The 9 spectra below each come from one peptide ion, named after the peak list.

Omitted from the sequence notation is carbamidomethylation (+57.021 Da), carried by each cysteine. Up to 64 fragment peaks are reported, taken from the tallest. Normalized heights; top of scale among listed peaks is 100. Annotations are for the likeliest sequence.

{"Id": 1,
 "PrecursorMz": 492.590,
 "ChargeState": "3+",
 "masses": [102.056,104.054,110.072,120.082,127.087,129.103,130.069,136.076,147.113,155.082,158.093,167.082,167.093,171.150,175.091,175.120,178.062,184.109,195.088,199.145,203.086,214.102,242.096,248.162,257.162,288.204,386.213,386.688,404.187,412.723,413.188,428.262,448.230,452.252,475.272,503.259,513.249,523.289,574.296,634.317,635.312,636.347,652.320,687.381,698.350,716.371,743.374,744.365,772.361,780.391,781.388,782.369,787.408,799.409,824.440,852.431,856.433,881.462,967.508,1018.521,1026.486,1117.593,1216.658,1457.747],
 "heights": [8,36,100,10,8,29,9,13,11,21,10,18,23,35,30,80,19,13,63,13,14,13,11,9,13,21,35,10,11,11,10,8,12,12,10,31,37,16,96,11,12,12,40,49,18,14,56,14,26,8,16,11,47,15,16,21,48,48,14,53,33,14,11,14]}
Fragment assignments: y1 at 175.120; y3 at 404.187; y4 at 503.259; y5 at 574.296; y6 at 687.381; y7 at 824.440; y7^2 at 412.723; y8 at 881.462; y9 at 1018.521; y10 at 1117.593; y11 at 1216.658; b6 at 652.320; y1-NH3 at 158.093; b2-H2O at 242.096; b6-H2O at 634.317; b7-NH3 at 772.361; int. HG-CO at 167.093; int. VV-CO at 171.150; int. HG at 195.088; int. VV at 199.145; Imm-M at 104.054; Imm-H at 110.072
Top hit: QMVVHGHIAVNDR
Confidence: confident, 99%
Molecular formula: C62H102N22O18S; Cleavages seen: 10 of 12

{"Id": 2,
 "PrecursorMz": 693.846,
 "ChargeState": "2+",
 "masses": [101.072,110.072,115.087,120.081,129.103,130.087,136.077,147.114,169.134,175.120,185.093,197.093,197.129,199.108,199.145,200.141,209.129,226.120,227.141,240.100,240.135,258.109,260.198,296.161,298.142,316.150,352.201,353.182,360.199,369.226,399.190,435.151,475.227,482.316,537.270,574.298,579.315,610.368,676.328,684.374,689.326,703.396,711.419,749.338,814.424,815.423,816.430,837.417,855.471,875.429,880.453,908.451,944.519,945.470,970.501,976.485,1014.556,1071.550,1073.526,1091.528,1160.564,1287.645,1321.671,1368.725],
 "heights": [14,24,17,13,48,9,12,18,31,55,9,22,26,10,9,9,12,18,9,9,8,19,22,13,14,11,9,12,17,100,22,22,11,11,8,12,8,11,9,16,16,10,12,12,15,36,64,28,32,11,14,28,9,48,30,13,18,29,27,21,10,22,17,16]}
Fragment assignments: y1 at 175.120; y3 at 369.226; y4 at 482.316; y6 at 610.368; y7 at 711.419; y9 at 855.471; y10 at 970.501; y11 at 1071.550; b3 at 316.150; y3-NH3 at 352.201; b2-H2O at 197.093; b3-H2O at 298.142; b4-H2O at 399.190
Top hit: [Acetyl]-TATTDGSTGALPPR
Confidence: confident, 99%
Molecular formula: C57H95N17O23; Cleavages seen: 8 of 13

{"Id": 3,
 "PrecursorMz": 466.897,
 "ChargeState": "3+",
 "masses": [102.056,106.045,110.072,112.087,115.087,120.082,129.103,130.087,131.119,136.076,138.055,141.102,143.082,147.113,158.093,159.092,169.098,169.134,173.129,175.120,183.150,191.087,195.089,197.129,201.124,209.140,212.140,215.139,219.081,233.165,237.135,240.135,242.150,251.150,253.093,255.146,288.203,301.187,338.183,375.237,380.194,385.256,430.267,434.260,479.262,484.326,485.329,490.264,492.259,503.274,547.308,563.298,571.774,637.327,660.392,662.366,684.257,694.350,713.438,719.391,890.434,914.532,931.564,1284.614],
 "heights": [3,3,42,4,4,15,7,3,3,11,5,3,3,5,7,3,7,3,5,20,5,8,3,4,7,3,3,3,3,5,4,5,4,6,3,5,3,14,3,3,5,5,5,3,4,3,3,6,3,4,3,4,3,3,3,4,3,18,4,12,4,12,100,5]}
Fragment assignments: y1 at 175.120; y4 at 503.274; b7 at 684.257; y1-NH3 at 158.093; Imm-H at 110.072; Imm-R-NH3 at 112.087; Imm-W at 159.092
Top hit: HSAADSDVLWAAR
Confidence: probable, 90%
Molecular formula: C60H91N19O20; Cleavages seen: 3 of 12

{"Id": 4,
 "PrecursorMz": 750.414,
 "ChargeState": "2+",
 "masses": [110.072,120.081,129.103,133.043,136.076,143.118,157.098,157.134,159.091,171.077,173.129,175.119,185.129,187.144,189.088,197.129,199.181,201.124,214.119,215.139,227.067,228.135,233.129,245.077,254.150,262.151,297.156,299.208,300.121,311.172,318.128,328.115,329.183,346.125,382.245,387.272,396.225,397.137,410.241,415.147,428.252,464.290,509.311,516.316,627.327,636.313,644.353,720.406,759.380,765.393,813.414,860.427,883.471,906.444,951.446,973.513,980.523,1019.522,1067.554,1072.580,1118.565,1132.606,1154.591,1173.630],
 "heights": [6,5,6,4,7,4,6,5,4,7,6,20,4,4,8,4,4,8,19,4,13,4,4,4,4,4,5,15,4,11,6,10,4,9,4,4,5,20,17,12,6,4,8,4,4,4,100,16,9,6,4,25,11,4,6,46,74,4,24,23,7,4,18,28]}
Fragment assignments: y1 at 175.119; y2 at 262.151; y5 at 644.353; y6 at 759.380; y7 at 860.427; y8 at 973.513; y9 at 1072.580; y10 at 1173.630; b2 at 157.098; b3 at 214.119; b5 at 428.252; y5-NH3 at 627.327; b5-H2O at 410.241; b6-H2O at 509.311; a2 at 129.103; int. TV-CO at 173.129; int. LT-CO at 187.144; int. PV at 197.129; int. TV at 201.124; int. LT at 215.139; int. GGL at 228.135; int. GGLT at 329.183; Imm-W at 159.091
Top hit: VGGLTVLTDPVWSR
Confidence: confident, 99%
Molecular formula: C68H110N18O20; Cleavages seen: 10 of 13

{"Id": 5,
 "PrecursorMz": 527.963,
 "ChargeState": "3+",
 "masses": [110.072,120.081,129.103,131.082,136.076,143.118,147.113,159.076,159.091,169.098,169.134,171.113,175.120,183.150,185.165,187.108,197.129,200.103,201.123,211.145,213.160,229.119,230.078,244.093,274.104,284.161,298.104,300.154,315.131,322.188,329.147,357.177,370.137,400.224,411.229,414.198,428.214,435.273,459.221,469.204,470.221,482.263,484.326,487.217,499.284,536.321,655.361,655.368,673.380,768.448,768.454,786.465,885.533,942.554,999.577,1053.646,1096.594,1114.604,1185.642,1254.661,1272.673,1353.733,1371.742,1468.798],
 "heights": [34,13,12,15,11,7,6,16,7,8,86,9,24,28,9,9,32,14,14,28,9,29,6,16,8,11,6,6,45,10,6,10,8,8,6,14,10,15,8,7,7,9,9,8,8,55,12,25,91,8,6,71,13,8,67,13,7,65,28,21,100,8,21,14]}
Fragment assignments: y1 at 175.120; y2 at 322.188; y3 at 435.273; y4 at 536.321; y5 at 673.380; y6 at 786.465; y7 at 885.533; y8 at 942.554; y9 at 999.577; y10 at 1114.604; y11 at 1185.642; y12 at 1272.673; y13 at 1371.742; y14 at 1468.798; b2 at 211.145; y5-H2O at 655.368; y6-H2O at 768.454; y10-H2O at 1096.594; y12-H2O at 1254.661; y13-H2O at 1353.733; a2 at 183.150; int. SA-CO at 131.082; int. SA at 159.076; int. VS-H2O at 169.098; int. PV-CO at 169.134; int. VL-CO at 185.165; int. VS at 187.108; int. PV at 197.129; int. VL at 213.160; int. DGG at 230.078; int. ADG at 244.093; int. SAD at 274.104; int. PVS at 284.161; int. DGGV at 329.147; Imm-H at 110.072; Imm-F at 120.081
Top hit: LPVSADGGVLHTLFR
Confidence: confident, 99%
Molecular formula: C72H116N20O20; Cleavages seen: 14 of 14

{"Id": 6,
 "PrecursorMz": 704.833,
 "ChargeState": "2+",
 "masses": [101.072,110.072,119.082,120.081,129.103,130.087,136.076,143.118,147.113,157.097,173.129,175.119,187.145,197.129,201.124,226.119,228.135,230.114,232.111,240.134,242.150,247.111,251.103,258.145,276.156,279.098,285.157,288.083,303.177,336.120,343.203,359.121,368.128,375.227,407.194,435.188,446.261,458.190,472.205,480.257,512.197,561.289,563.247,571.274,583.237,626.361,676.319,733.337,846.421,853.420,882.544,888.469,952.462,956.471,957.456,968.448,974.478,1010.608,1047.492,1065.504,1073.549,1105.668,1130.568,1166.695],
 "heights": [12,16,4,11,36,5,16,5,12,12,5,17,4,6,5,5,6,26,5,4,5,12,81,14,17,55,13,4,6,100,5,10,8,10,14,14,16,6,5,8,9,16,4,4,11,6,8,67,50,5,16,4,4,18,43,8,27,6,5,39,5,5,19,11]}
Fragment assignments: y1 at 147.113; y2 at 276.156; y3 at 375.227; y4 at 446.261; y5 at 561.289; y8 at 846.421; y9 at 974.478; y10 at 1073.549; y11 at 1130.568; b2 at 279.098; b3 at 336.120; b4 at 435.188; b5 at 563.247; y1-H2O at 129.103; y1-NH3 at 130.087; y2-H2O at 258.145; y9-H2O at 956.471; y9-NH3 at 957.456; a2 at 251.103; a4 at 407.194; int. GV at 157.097; int. VQ at 228.135; int. QL at 242.150; int. GVQ at 285.157; int. GDD at 288.083; int. GDDA at 359.121; Imm-Q at 101.072; Imm-Y at 136.076
Top hit: DYGVQLGDDAVEK
Confidence: confident, 99%
Molecular formula: C60H93N15O24; Cleavages seen: 9 of 12

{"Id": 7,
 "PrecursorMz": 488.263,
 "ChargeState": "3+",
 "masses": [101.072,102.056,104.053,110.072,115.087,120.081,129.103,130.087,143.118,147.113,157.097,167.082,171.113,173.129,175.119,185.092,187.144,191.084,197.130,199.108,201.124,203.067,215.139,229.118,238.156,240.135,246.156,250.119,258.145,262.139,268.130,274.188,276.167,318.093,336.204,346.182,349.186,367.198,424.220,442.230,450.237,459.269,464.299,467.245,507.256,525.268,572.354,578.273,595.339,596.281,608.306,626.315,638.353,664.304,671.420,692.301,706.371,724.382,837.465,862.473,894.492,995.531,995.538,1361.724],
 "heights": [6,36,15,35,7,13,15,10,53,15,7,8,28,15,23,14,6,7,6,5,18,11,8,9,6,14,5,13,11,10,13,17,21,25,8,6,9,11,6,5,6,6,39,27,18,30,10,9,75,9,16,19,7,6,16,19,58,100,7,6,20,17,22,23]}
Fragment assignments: y1 at 175.119; y2 at 246.156; y5 at 572.354; y13 at 1361.724; b2-H2O at 185.092; Imm-E at 102.056
Top hit: TTARTSSEGRAVAR
Confidence: probable, 90%
Molecular formula: C57H103N23O22; Cleavages seen: 4 of 13

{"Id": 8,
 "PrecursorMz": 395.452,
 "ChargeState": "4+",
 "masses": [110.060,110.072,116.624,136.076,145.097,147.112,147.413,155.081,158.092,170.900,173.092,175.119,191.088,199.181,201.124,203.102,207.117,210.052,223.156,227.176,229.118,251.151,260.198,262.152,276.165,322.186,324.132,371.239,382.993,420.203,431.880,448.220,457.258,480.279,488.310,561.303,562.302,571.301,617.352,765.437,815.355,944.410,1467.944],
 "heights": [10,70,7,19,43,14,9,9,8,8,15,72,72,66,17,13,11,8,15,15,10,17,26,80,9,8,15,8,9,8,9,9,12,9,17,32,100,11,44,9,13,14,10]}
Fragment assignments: y1 at 175.119; y2 at 276.165; y3^2 at 207.117; y5 at 571.301; y7 at 815.355; y8 at 944.410; y11^3 at 431.880; b2 at 173.092; y1-NH3 at 158.092; b2-H2O at 155.081; a2 at 145.097; int. ALH at 322.186; Imm-H at 110.072
Top hit: TALHIVEEDGTHTR
Confidence: confident, 99%
Molecular formula: C66H107N21O24; Cleavages seen: 8 of 13

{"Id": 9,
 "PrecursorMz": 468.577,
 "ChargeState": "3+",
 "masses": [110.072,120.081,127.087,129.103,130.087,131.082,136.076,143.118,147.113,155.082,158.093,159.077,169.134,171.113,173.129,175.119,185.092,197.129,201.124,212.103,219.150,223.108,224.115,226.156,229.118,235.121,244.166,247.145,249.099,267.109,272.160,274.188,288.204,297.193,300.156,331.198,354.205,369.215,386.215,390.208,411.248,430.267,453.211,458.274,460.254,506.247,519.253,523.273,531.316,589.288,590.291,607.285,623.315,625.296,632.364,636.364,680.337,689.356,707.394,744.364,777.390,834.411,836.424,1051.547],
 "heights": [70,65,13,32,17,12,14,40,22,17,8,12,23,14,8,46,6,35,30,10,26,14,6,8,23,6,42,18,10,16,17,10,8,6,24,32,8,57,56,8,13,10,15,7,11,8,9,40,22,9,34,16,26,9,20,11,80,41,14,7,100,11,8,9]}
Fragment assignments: y1 at 147.113; y2 at 244.166; y3 at 331.198; y4 at 430.267; y5 at 531.316; y6 at 632.364; b2 at 171.113; b3 at 300.156; b6 at 625.296; y1-H2O at 129.103; y1-NH3 at 130.087; y2-H2O at 226.156; b6-H2O at 607.285; a2 at 143.118; a3 at 272.160; int. VEHS at 453.211; Imm-H at 110.072; Imm-F at 120.081
Top hit: AVEHSTFTTVSPK
Confidence: confident, 99%
Molecular formula: C62H98N16O21; Cleavages seen: 9 of 12

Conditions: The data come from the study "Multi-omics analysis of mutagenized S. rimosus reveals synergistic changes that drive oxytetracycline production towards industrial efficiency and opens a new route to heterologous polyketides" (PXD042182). Species: Streptomyces rimosus subsp. rimosus. Cleaved with trypsin. The mass spectrometer was Q Exactive HF. The peak lists were processed by MaxQuant, which moves fragments of known charge to their 1+ m/z.